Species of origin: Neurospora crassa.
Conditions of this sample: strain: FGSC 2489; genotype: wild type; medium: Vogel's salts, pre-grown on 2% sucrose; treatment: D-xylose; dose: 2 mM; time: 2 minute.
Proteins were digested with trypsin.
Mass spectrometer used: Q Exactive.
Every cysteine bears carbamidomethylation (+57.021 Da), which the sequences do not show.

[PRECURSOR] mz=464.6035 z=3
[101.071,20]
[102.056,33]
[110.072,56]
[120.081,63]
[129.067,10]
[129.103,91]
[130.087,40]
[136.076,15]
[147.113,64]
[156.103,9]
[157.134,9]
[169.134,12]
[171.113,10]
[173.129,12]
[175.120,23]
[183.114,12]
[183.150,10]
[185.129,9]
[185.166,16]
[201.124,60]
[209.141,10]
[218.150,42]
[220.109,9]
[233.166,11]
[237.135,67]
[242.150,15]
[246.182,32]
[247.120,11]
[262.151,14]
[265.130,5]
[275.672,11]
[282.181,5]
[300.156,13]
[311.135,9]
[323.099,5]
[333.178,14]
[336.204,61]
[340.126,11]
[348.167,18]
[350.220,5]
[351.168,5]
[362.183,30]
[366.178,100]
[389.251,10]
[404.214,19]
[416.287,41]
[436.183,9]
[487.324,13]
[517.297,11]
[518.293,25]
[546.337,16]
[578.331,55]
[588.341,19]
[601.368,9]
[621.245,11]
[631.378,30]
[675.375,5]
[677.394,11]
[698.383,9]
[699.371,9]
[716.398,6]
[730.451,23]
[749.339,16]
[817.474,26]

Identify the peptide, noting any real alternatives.
DIHVLVNNAGLVK
Match probability: 99%
Also possible: -

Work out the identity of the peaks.
y1 = 147.113 | y2 = 246.182 | y4 = 416.287 | y5 = 487.324 | y6 = 601.368 | b3 = 366.178 | b5 = 578.331 | b6 = 677.394 | y1-H2O = 129.103 | y1-NH3 = 130.087 | y7-NH3 = 698.383 | b3-H2O = 348.167 | a2 = 201.124 | int(AGL) = 242.150 | int(IHV) = 350.220 | imm(H) = 110.072

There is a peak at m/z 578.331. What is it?
m/z 578.331 is labelled b5, which refers to the first 5 residues (DIHVL), charge 1+.

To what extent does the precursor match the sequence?
Compared with the calculated m/z (464.6050), the error amounts to -3.3 ppm.

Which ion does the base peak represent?
The signal at m/z 366.178 is annotated b3: the first 3 residues (DIH), charge 1+.

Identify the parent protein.
Oxidoreductase (NCU08044, Q7SAJ7), residues 170 to 182.